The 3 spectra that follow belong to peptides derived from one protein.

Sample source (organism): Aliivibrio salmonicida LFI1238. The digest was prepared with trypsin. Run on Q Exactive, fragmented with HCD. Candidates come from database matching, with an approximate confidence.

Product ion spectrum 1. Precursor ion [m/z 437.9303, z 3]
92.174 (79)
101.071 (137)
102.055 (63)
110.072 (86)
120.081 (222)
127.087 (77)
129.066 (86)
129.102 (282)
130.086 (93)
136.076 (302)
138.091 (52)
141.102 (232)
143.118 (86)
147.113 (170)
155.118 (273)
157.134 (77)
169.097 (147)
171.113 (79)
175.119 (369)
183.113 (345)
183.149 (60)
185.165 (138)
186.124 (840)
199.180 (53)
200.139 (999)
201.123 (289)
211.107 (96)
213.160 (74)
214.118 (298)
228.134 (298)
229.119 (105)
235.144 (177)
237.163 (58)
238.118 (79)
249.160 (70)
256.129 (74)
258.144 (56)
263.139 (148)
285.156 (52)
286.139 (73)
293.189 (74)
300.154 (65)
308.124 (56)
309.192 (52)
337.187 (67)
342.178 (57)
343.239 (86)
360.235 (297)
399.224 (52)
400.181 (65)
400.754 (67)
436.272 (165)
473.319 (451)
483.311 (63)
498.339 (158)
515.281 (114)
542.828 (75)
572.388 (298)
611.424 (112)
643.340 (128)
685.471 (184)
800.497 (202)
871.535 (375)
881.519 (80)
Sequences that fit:
  NLNVADIVLGKR (prob. 99%)
Explained peaks: [(175.119, "y1"), (200.139, "a2"), (211.107, "b2-NH3"), (228.134, "b2"), (237.163, "y4++"), (285.156, "internal NVA"), (286.139, "internal VAD"), (300.154, "internal ADI"), (342.178, "b3"), (343.239, "y6++"), (360.235, "y3"), (399.224, "internal VADI"), (400.181, "internal NVAD"), (400.754, "y7++"), (436.272, "y8++"), (473.319, "y4"), (542.828, "y10++"), (572.388, "y5"), (685.471, "y6"), (800.497, "y7"), (871.535, "y8")]

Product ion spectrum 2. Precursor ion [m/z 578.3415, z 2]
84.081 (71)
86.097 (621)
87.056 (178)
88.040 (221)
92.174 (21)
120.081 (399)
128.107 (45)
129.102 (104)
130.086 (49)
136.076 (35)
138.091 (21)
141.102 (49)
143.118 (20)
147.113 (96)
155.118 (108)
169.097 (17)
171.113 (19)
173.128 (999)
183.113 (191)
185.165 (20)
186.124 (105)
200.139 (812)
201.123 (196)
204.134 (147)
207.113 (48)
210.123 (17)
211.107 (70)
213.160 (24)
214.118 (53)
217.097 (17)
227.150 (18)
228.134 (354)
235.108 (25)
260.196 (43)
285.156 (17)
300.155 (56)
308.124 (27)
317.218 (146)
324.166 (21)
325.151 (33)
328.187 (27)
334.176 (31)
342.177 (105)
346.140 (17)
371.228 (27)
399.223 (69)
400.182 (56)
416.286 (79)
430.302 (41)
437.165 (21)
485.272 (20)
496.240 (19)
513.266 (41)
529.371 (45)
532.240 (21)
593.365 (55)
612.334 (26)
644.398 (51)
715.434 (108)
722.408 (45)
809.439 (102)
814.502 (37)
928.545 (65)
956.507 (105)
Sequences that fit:
  NLNVADIVLGK (prob. 99%)
Explained peaks: [(84.081, "imm K-NH3"), (86.097, "imm L/I"), (87.056, "a1"), (88.040, "imm D"), (129.102, "y1-H2O"), (130.086, "y1-NH3"), (143.118, "internal VA-CO"), (147.113, "y1"), (171.113, "internal VA"), (185.165, "internal IV-CO"), (186.124, "y2-H2O"), (200.139, "a2"), (204.134, "y2"), (210.123, "b2-H2O"), (211.107, "b2-NH3"), (213.160, "internal IV"), (214.118, "internal NV"), (228.134, "b2"), (285.156, "internal NVA"), (300.155, "internal ADI"), (317.218, "y3"), (324.166, "b3-H2O"), (325.151, "b3-NH3"), (328.187, "internal DIV"), (342.177, "b3"), (399.223, "internal VADI"), (400.182, "internal NVAD"), (416.286, "y4"), (529.371, "y5"), (644.398, "y6"), (715.434, "y7"), (814.502, "y8"), (928.545, "y9")]
Another precursor seems to contribute: SIFSEYGLLK, charge 2, m/z 578.82; its peaks: b2 201.123, y2 260.196, y4 430.302, y5 593.365, y6 722.408, y7 809.439, y8 956.507

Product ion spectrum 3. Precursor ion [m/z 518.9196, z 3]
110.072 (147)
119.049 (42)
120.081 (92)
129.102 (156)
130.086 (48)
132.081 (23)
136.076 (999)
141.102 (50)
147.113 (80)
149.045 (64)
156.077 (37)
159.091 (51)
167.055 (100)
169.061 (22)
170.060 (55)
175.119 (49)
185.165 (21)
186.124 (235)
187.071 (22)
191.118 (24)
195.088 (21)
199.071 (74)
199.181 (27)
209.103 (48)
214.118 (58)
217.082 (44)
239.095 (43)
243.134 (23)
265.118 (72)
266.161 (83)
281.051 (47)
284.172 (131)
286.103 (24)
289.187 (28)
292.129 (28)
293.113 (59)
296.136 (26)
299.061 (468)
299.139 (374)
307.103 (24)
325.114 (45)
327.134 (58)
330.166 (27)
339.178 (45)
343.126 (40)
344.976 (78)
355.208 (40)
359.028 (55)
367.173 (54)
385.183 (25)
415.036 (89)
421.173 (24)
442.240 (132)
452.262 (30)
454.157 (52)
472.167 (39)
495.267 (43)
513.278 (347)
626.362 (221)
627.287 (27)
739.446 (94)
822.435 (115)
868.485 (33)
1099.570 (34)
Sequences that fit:
  YYEGSSELIASAHK (prob. 99%)
Explained peaks: [(110.072, "imm H"), (129.102, "y1-H2O"), (130.086, "y1-NH3"), (136.076, "imm Y"), (147.113, "y1"), (169.061, "internal EG-H2O"), (187.071, "internal EG"), (199.071, "internal SE-H2O"), (209.103, "internal AH"), (217.082, "internal SE"), (243.134, "internal EL"), (265.118, "internal YE-CO"), (266.161, "y2-H2O"), (284.172, "y2"), (293.113, "internal YE"), (296.136, "internal SAH"), (299.139, "a2"), (327.134, "b2"), (330.166, "internal SEL"), (355.208, "y3"), (367.173, "internal ASAH"), (442.240, "y4"), (495.267, "y5-H2O"), (513.278, "y5"), (626.362, "y6"), (739.446, "y7"), (868.485, "y8"), (1099.570, "y11")]

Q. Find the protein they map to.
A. Exported protein (VSAL_II0383, B6ER07).

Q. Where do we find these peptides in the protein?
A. NLNVADIVLGK (120-130), NLNVADIVLGKR (120-131), YYEGSSELIASAHK (176-189).

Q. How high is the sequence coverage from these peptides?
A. 9% coverage, from 26 of 286 residues.